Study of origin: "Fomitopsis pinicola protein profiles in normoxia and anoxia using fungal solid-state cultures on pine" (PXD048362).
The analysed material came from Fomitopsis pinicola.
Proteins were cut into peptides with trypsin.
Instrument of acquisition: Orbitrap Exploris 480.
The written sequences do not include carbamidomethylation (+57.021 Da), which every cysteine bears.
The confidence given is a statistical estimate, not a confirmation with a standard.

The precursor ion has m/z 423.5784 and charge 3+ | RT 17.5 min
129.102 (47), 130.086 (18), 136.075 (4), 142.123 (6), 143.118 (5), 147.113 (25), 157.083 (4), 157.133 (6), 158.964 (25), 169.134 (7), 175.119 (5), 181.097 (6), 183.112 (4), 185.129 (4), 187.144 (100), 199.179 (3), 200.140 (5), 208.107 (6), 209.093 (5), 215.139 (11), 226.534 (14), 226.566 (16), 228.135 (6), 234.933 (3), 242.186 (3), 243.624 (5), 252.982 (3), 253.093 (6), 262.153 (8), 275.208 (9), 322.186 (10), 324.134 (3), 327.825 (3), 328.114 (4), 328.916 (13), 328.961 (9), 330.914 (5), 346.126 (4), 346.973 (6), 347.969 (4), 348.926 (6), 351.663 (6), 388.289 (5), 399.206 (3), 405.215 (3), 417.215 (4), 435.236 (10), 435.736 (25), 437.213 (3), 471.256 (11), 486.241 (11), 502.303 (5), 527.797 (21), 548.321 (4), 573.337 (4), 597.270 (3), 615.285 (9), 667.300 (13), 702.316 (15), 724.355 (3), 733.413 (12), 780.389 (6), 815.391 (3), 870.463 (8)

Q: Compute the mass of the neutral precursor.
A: Take the m/z, subtract 1.00728, multiply what remains by 3, and you get 1267.713 Da.

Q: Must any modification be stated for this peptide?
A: No, nothing to report.

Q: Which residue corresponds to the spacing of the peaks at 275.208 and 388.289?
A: That is a gap of 113.081, so it matches leucine or isoleucine (L/I) (residue mass 113.084).

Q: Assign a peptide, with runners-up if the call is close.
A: {"TILAHDTELKK": "firm"}

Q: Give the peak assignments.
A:
  129.102 y1-H2O
  130.086 y1-NH3
  147.113 y1
  187.144 a2
  215.139 b2
  275.208 y2
  322.186 internal LAH
  328.114 internal DTE-H2O
  346.126 internal DTE
  388.289 y3
  435.736 y7²⁺
  437.213 internal LAHD
  471.256 y8²⁺
  527.797 y9²⁺
  733.413 y6
  870.463 y7